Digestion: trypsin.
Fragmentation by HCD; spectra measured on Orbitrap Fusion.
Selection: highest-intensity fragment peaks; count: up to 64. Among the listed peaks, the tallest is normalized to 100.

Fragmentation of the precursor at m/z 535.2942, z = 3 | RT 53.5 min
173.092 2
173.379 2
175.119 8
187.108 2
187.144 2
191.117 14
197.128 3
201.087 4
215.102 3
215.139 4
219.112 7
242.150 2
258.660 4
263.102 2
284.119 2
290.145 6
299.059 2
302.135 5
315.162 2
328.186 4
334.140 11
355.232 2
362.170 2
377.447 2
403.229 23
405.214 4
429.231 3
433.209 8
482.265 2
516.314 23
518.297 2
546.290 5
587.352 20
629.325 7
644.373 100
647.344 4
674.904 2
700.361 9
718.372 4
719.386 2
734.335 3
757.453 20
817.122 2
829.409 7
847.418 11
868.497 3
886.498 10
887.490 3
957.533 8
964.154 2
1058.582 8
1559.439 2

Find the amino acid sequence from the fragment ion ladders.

Precursor m/z 535.2942 at 3+ works out to 1602.861 Da neutral mass.

Beginning at water plus a proton (19.018), read the y ions from the C-terminus:
y1 175.119: +156.101 = R
y2 290.145: +115.026 = D
y3 403.229: +113.084 = L/I
y4 516.314: +113.085 = L/I
y5 587.352: +71.038 = A
y6 644.373: +57.021 = G
y7 757.453: +113.080 = L/I
y8 886.498: +129.045 = E
y9 957.533: +71.035 = A
y10 1058.582: +101.049 = T
Mass difference, last y ion to MH+: 545.29 = a gap (residues unknown)

b-ion ladder, read starting at the N-terminus, from a single proton (1.007):
b2 219.112: +218.105 = a gap that fits A + F (order open)
b3 334.140: +115.028 = D
b4 433.209: +99.069 = V
b5 546.290: +113.081 = L/I
b6 647.344: +101.054 = T
b7 718.372: +71.028 = A
b8 847.418: +129.046 = E

What the steps support is <218.105>DVLTAELGALLDR; they leave the rest open. Read L as L or I.

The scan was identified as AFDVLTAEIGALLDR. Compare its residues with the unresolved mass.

218.105: AF, 218.106 by calculation
Peptide mass: 1602.862 Da (calculated).

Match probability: 99%
Fragment matches: [(173.092, "internal TA"), (175.119, "y1"), (187.108, "internal DV-CO"), (187.144, "internal LT-CO"), (191.117, "a2"), (197.128, "internal LT-H2O"), (201.087, "internal AE"), (215.102, "internal DV"), (215.139, "internal LT"), (219.112, "b2"), (242.150, "internal IGA"), (258.660, "y4++"), (263.102, "internal FD"), (290.145, "y2"), (302.135, "internal TAE"), (328.186, "internal DVL"), (334.140, "b3"), (355.232, "internal IGAL"), (362.170, "internal FDV"), (403.229, "y3"), (405.214, "a4"), (429.231, "internal DVLT"), (433.209, "b4"), (516.314, "y4"), (518.297, "a5"), (546.290, "b5"), (587.352, "y5"), (629.325, "b6-H2O"), (644.373, "y6"), (647.344, "b6"), (700.361, "b7-H2O"), (718.372, "b7"), (757.453, "y7"), (829.409, "b8-H2O"), (847.418, "b8"), (868.497, "y8-H2O"), (886.498, "y8"), (957.533, "y9"), (1058.582, "y10")]